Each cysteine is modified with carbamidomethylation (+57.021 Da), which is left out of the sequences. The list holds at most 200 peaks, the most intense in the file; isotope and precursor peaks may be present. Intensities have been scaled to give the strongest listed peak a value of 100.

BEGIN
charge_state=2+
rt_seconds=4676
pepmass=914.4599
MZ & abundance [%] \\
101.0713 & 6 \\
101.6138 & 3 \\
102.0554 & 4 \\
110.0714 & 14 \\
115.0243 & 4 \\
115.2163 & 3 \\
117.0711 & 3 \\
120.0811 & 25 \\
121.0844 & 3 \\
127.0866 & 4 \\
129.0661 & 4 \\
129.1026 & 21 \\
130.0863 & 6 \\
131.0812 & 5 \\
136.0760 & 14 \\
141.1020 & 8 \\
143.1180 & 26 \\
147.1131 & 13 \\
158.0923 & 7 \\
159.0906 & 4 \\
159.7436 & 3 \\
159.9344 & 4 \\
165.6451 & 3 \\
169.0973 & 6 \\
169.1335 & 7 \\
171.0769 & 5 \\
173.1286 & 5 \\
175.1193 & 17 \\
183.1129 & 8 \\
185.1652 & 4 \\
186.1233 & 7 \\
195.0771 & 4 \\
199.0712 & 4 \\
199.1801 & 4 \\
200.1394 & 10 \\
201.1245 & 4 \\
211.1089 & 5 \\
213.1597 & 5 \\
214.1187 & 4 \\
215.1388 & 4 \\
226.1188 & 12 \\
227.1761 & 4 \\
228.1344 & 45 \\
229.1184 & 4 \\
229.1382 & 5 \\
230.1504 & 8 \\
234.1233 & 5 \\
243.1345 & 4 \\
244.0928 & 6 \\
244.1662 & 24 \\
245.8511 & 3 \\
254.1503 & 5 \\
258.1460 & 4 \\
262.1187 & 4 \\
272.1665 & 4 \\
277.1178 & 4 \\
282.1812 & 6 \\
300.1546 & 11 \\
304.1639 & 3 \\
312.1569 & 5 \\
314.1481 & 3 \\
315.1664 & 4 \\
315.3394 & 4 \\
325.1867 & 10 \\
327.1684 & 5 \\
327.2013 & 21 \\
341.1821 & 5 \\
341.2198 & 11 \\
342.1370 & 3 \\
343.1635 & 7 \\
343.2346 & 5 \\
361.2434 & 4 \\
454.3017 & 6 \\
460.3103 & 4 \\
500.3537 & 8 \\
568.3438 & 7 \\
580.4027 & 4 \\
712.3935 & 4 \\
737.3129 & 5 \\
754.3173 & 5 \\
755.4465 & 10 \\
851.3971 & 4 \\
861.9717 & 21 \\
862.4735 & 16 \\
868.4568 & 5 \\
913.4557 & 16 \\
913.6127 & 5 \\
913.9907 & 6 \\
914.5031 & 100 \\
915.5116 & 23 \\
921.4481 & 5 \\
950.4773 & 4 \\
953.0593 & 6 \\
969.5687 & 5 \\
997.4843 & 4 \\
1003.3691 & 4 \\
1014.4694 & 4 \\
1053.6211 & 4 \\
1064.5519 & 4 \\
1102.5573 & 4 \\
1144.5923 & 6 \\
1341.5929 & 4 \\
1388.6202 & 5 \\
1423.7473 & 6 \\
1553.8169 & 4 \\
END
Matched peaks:
147.1131  y1+ +K
244.1662  y2+ +P
343.2346  y3+ +V
568.3438  y5+ +PQ
868.4568  y8+ +GEN
997.4843  y9+ +E
1388.6202  y12+ +EDF
228.1344  b2+ +IN
327.2013  b3+ +V
129.1026  y1-H2O+
130.0863  y1-NH3+
211.1089  b2-NH3+
200.1394  a2+
325.1867  internal-PQV
101.0713  immonium Q
102.0554  immonium E
120.0811  immonium F
121.0844  immonium F 13C
229.1382  b2+ 13C
First choice: INVLEDFEGENPQVPK
Confidence: almost certain
Modified residues: none | Formula: C81H126N20O28 | Precursor error: +0.1 ppm | Intensity explained: 26% | Backbone bonds with an ion: 9 of 15 | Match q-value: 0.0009 | Protein: Ephrin-A3 (EFNA3, P52797) | Position in protein: 192-207 | Organism: Homo sapiens | Neutral mass: 1826.905 Da | Order not fixed by the main ion series: I1-N2, E5-F7, G9-N11, P12-Q13

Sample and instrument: Species in the dataset: Escherichia coli and Homo sapiens. Sample conditions: strain: HEK-293; material: cells; method: Q Exactive, data-dependent HCD, unlabeled. The enzyme used for digestion was trypsin. Fragmentation = HCD.